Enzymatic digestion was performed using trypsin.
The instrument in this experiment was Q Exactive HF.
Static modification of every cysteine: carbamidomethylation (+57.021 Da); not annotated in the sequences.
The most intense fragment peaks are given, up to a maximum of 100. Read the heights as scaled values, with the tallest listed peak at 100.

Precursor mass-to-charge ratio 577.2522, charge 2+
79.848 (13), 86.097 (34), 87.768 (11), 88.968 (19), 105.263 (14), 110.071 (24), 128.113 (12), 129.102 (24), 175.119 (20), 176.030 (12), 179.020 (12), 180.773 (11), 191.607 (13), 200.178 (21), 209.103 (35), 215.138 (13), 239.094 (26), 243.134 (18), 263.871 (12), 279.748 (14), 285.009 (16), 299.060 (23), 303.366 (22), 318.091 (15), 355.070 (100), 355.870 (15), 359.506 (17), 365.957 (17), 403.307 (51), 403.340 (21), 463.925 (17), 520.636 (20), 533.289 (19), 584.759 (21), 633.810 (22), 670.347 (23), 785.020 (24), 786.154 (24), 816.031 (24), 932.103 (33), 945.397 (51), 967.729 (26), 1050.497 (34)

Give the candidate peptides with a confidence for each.
AHDCHVVCR (98%)

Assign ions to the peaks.
| m/z | ion |
|---|---|
| 945.397 | y7 |
| 209.103 | b2 |
| 110.071 | imm H |
| 670.347 | y5 |
| 175.119 | y1 |
| 533.289 | y4 |

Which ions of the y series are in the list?
y1, y4, y5 and y7.

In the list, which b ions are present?
b2.

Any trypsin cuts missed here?
Count: 0.

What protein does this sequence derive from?
ZP domain-containing protein (G4LWV6), residues 276 to 284; it is shared, with other genes numbering 1.